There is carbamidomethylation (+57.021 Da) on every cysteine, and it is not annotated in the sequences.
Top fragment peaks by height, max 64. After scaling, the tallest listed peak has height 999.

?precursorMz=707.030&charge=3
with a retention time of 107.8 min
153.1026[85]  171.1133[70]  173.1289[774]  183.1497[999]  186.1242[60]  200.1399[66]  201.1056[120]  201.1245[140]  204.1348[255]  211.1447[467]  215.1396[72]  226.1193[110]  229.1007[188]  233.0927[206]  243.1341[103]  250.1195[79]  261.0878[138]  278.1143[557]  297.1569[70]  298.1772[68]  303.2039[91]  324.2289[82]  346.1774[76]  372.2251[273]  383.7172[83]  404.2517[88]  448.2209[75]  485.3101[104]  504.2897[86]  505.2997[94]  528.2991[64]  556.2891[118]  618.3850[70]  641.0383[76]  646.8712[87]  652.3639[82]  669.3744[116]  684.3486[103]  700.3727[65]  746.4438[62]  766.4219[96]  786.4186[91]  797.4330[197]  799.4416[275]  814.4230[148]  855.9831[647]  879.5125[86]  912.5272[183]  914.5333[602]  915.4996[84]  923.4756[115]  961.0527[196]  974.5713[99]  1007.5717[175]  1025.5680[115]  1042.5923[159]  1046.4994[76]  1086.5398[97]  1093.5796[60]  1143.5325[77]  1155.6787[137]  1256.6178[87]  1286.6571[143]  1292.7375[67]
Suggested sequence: YNITPMISLYHWDLPQK
How sure: confident
Chemical formula: C100H147N23O26S; Matched intensity: 17%; Cleavages seen: 9 of 16; Order not shown by the fragments: Y1-N2, I3-T4, P5-M6, S8-L9, W12-D13, P15-K17
What each peak is: a2 250.1195 | b2-NH3 261.0878 | b2 278.1143 | y3 372.2251 | y4 485.3101 | y11^2+ 700.3727 | y6 786.4186 | y13^2+ 814.4230 | y7 923.4756 | y8 1086.5398 | y10 1286.6571
Likely interfering peptide: SLPILGFTHLQPAQLTTVGK/3 at m/z 707.74, with b2 201.1245 | y2 204.1348 | b3 298.1772 | y3 303.2039 | y4 404.2517 | y5 505.2997 | y6 618.3850 | y7 746.4438 | y9 914.5333 | y10 1042.5923 | y11 1155.6787 | y12 1292.7375

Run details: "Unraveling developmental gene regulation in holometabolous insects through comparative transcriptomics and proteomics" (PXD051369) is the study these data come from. The sample analysed here came from Bombyx mori. Recorded for this sample: material: whole animal; time: pupa, day 3 post-pupation; stage: pupa. The digestion used trypsin. Mass spectrometer: Orbitrap Exploris 480. Fragmentation method: HCD.